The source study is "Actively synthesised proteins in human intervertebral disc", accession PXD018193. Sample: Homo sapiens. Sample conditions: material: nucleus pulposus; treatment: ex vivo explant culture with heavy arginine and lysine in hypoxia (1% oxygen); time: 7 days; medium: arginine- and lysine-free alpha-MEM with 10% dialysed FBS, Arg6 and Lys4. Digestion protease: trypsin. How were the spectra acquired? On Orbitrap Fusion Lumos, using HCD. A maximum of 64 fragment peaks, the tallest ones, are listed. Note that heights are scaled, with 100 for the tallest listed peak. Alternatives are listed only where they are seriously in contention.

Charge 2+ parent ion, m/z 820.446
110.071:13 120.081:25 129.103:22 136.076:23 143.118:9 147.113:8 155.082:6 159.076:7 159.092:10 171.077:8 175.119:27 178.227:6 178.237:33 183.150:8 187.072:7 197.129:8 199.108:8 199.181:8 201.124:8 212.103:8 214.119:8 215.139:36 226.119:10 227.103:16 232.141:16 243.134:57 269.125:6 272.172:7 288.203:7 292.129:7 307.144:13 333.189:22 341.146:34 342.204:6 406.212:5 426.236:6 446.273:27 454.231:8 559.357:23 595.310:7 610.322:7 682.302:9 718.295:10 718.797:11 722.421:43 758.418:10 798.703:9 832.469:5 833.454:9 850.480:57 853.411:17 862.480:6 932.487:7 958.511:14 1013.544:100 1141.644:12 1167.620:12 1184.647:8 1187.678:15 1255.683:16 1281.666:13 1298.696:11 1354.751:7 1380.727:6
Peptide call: LEVNK[Carbamyl]YQYLLTGR
Probability: 0.90
Lower-ranked matches: none found
Mods: carbamylation on K5 | Calculated mass: 1638.8730 Da | Matched intensity: 54% | Protein match: Metalloproteinase inhibitor 3 (TIMP3, P35625) | Taxon: Homo sapiens | Precursor neutral mass: 1638.877 Da
Labelled peaks: 175.119 = y_1; 232.141 = y_2; 333.189 = y_3; 446.273 = y_4; 559.357 = y_5; 722.421 = y_6; 850.480 = y_7; 1013.544 = y_8; 1184.647 = y_9; 1298.696 = y_10; 243.134 = b_2; 342.204 = b_3; 832.469 = y_7-H2O; 833.454 = y_7-NH3; 1167.620 = y_9-NH3; 1281.666 = y_10-NH3; 1380.727 = y_11-NH3; 610.322 = b_5-NH3; 215.139 = a_2; 159.076 = int(TG); 214.119 = int(VN); 292.129 = int(YQ); 136.076 = immonium Y